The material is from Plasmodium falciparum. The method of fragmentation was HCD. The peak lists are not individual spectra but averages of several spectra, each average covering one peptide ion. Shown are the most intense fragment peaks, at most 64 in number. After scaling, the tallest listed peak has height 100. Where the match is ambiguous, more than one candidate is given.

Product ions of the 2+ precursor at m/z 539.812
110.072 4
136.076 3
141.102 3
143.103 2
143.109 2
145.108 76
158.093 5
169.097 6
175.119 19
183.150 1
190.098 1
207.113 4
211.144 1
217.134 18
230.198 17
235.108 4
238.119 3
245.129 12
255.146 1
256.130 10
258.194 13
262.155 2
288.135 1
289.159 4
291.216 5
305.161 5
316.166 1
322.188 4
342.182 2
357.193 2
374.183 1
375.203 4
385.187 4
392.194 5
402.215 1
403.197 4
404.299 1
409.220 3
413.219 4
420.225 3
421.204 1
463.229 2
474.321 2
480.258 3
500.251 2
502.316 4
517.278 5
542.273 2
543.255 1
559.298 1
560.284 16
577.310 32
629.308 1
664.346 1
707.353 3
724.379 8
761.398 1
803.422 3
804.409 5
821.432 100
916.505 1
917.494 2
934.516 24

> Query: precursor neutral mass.
By the relation M = (m/z − 1.00728) × 2, M is 1077.609 Da.

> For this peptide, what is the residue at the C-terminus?
Residue: arginine (R).

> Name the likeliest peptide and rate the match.
[iTRAQ4plex]-LPFPASFR
Estimated confidence: 99%

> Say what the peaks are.
821.432 = y7; 145.108 = intact tag; 577.310 = y5; 175.119 = y1; 217.134 = internal PF-CO; 230.198 = a1; 560.284 = y5-NH3; 258.194 = b1; 245.129 = internal PF; 256.130 = internal PAS; 724.379 = y6; 169.097 = internal PA; 804.409 = y7-NH3; 392.194 = y3-NH3; 158.093 = y1-NH3; 305.161 = y2-NH3; 403.197 = internal FPAS; 502.316 = b3; 413.219 = internal PFPA; 207.113 = internal SF-CO; 235.108 = internal SF; 322.188 = y2; 289.159 = y5^2; 238.119 = internal PAS-H2O; 707.353 = y6-NH3; 409.220 = y3; 480.258 = y4; 803.422 = y7-H2O; 141.102 = internal PA-CO; 342.182 = internal PFP; 474.321 = a3; 463.229 = y4-NH3; 500.251 = internal PFPAS; 316.166 = internal FPA; 559.298 = y5-H2O; 402.215 = y7-H2O^2

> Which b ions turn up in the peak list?
b1 and b3.